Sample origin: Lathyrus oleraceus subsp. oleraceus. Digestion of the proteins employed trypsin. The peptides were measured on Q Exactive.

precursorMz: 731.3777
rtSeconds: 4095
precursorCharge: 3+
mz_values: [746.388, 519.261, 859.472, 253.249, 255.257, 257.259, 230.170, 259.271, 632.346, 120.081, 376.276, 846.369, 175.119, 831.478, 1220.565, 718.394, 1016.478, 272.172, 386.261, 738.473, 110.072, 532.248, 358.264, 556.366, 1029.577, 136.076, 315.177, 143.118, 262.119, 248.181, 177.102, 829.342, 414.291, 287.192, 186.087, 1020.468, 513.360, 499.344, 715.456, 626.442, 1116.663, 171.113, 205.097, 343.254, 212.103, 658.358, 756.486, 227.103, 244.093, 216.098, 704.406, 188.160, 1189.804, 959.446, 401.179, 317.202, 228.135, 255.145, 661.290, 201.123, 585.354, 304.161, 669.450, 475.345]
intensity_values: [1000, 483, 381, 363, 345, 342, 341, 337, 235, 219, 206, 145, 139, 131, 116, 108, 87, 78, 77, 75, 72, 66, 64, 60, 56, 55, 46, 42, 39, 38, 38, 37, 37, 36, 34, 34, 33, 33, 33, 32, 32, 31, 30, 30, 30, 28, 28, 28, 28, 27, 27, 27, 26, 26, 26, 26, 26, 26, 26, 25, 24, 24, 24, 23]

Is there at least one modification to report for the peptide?
Yes. What should be reported: a TMT 6/10/11-plex tag on the N-terminus.

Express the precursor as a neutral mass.
Mass (neutral) 2191.111 Da, computed as (m/z − 1.00728) × 3.

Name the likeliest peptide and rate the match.
[TMT6plex]-SSDLNLIGFGINAENNER, 0.99

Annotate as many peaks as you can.
* 746.388 = b5
* 519.261 = b3
* 859.472 = b6
* 230.170 = intact tag
* 632.346 = b4
* 120.081 = immonium F
* 846.369 = y7
* 175.119 = y1
* 831.478 = a6
* 1220.565 = y11
* 718.394 = a5
* 1016.478 = y9
* 532.248 = y4
* 1029.577 = b8
* 143.118 = internal IG-CO
* 262.119 = internal GFG
* 177.102 = internal GF-CO
* 829.342 = y7-NH3
* 186.087 = internal NA
* 171.113 = internal IG
* 205.097 = internal GF
* 244.093 = internal EN
* 216.098 = internal EN-CO
* 959.446 = y8
* 401.179 = y3-NH3
* 317.202 = b1
* 228.135 = internal LN
* 661.290 = y5
* 304.161 = y2

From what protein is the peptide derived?
Cupin type-1 domain-containing protein (KIW84_033460, A0A9D5B356, Pisum sativum), residues 370 to 387; number of other genes with the same peptide: 6.

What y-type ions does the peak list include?
y1, y2, y4, y5, y7, y8, y9 and y11.

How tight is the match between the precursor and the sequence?
Since the calculated m/z is 731.3763, the error works out to +1.8 ppm.

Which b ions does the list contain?
b1, b3, b4, b5, b6 and b8.